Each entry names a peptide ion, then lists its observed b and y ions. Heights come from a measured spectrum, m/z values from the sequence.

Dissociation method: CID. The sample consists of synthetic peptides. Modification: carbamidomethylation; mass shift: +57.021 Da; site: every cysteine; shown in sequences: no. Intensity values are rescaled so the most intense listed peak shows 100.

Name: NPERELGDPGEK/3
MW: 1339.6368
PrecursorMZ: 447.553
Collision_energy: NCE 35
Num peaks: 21
147.113 1 y1
212.103 3 b2
215.618 9 y4^2
273.132 3 y5^2
301.643 4 y6^2
313.648 4 b5^2
358.185 4 y7^2
370.190 15 b6^2
398.701 3 b7^2
422.706 30 y8^2
430.230 100 y4
456.215 26 b8^2
500.757 7 y9^2
533.252 3 b10^2
545.257 5 y5
565.278 20 y10^2
597.773 16 b11^2
602.278 47 y6
613.804 26 y11^2
626.289 4 b5
715.362 3 y7

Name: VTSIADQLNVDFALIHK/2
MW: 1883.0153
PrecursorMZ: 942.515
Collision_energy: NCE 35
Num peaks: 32
284.172 6 y2
397.256 11 y3
401.239 2 b4
472.277 3 b5
510.340 18 y4
581.377 14 y5
587.304 7 b6
649.367 4 y11^2
706.880 7 y12^2
715.362 10 b7
728.445 61 y6
742.399 18 y13^2
798.941 13 y14^2
828.446 14 b8
842.457 39 y15^2
843.472 70 y7
869.462 10 b16^2
892.981 11 y16^2
1041.557 22 b10
1056.584 100 y9
1156.584 25 b11
1169.668 63 y10
1297.726 44 y11
1303.653 6 b12
1374.690 12 b13
1412.753 61 y12
1483.790 48 y13
1487.774 14 b14
1596.874 2 y14
1600.858 15 b15
1683.906 3 y15
1737.917 6 b16

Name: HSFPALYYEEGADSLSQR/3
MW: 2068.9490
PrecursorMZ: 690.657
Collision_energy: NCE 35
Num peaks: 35
303.178 15 y2
372.167 6 b3
390.210 100 y3
408.706 9 b7^2
417.209 2 y8^2
469.219 2 b4
481.731 8 y9^2
490.237 16 b8^2
503.294 24 y4
540.257 4 b5
546.252 9 y10^2
554.759 24 b9^2
590.326 35 y5
619.280 20 b10^2
627.784 11 y11^2
647.791 46 b11^2
653.341 35 b6
683.309 25 b12^2
705.353 44 y6
709.315 2 y12^2
740.823 24 b13^2
776.390 24 y7
784.339 52 b14^2
816.404 53 b7
833.411 75 y8
840.881 84 b15^2
849.902 8 y15^2
884.397 51 b16^2
948.426 33 b17^2
962.454 14 y9
979.467 15 b8
1091.496 8 y10
1108.510 13 b9
1237.552 4 b10
1254.560 2 y11

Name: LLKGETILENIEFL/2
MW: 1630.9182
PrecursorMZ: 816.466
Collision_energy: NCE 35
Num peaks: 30
279.170 29 y2
355.270 3 b3
408.213 8 y3
412.292 3 b4
434.779 2 b8^2
499.300 1 b9^2
521.297 6 y4
541.334 16 b5
556.322 8 b10^2
612.864 11 b11^2
635.340 17 y5
642.382 33 b6
677.385 39 b12^2
703.382 10 y12^2
750.919 69 b13^2
755.466 100 b7
759.924 33 y13^2
764.383 27 y6
868.550 57 b8
877.467 52 y7
990.551 11 y8
997.593 66 b9
1091.598 12 y9
1111.636 26 b10
1220.641 1 y10
1224.720 64 b11
1277.662 15 y11
1353.762 87 b12
1405.757 11 y12
1500.831 2 b13